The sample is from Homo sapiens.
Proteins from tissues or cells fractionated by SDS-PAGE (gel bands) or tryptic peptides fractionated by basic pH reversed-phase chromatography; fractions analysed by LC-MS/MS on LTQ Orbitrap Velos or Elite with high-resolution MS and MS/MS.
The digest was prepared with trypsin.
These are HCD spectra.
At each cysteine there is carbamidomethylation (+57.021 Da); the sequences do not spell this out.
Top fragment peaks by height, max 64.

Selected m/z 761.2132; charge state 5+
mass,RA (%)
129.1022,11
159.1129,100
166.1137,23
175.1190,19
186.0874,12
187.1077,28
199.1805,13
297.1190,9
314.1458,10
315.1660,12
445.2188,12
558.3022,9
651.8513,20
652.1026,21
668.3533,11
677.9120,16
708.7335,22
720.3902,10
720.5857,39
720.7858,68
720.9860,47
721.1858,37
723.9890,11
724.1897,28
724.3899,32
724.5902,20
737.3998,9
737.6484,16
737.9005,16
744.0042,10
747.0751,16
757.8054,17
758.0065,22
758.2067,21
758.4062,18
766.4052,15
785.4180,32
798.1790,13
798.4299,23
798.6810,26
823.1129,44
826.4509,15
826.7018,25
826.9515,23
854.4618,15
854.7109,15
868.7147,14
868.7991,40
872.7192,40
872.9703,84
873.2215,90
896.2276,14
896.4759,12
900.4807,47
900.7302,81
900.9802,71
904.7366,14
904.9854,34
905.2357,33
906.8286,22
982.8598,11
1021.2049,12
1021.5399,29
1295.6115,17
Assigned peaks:
| m/z | ion |
|---|---|
| 175.1190 | y1 |
| 166.1137 | y2^2 |
| 677.9120 | y11^2 |
| 708.7335 | y18^3 |
| 747.0751 | y19^3 |
| 785.4180 | y20^3 |
| 823.1129 | y21^3 |
| 868.7991 | y22^3 |
| 982.8598 | y25^3 |
| 1021.2049 | y26^3 |
| 723.9890 | y31^5 |
| 187.1077 | b2 |
| 315.1660 | b3 |
| 668.3533 | b12^2 |
| 159.1129 | a2 |
| 757.8054 | precursor-NH3^5 |
| 314.1458 | internal QGQ |
| 724.1897 | y31^5 iso1 |
| 724.3899 | y31^5 iso2 |
| 724.5902 | y31^5 iso3 |
| 758.0065 | precursor-NH3^5 iso1 |
| 758.2067 | precursor-NH3^5 iso2 |
| 758.4062 | precursor-NH3^5 iso3 |
| 1021.5399 | y26^3 iso1 |
Putative peptide: SVQGQLKDTQLHLDDALRGQEDLKEQLAIVERR [highly likely, 90%]
Modifications: none
Elemental formula: C161H273N51O55
Theoretical neutral mass: 3801.0133 Da
Matched intensity: 35%
Backbone bonds with an ion: 12 of 32
From protein: Myosin-3 (MYH3, P11055)
Protein positions: 1646-1678
Organism: Homo sapiens
Measured neutral mass: 3801.030 Da
Stretches of unproven order: S1-V2, G4-K7, T9-L11, A16-D22, L23-E31